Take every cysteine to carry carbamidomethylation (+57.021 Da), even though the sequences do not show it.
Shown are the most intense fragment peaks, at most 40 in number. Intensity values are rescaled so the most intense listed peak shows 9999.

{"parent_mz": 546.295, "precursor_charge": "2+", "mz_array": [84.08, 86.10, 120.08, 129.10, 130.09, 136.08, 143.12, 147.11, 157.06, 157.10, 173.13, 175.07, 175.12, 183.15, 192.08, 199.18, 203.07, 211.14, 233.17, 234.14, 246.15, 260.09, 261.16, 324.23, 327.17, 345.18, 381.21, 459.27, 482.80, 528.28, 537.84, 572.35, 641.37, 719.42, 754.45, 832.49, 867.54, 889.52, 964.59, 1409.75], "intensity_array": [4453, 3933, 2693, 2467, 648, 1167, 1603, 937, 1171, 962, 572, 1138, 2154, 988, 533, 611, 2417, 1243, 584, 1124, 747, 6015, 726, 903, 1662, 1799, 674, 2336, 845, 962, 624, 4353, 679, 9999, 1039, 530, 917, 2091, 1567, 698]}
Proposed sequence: SDGLFLNVAR (confidence 99%)
Share of listed intensity explained: 56%; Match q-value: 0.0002; Termini: one end was not made by the enzyme; Residues the ladder does not order: S1-D2, N7-V8
Peak identities: 86.10 = immonium L/I, 120.08 = immonium F, 175.07 = a2, 175.12 = y1, 203.07 = b2, 233.17 = internal LF-CO, 246.15 = y2, 260.09 = b3, 261.16 = internal LF, 459.27 = y4, 572.35 = y5, 719.42 = y6, 889.52 = y8

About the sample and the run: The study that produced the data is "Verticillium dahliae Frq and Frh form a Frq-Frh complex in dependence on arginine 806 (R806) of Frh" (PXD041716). Source organism: Verticillium dahliae JR2. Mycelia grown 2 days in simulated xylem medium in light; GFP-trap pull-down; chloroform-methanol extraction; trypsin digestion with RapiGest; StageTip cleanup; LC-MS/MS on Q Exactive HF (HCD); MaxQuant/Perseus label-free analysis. Experimental condition: strain: JR2; material: mycelium; medium: simulated xylem medium; time: 2 days; extract: GFP pull-down eluate. The protease used was trypsin. Acquisition was done on Q Exactive HF. Processing: isotope clusters collapsed and converted to charge 1; other peaks left as measured.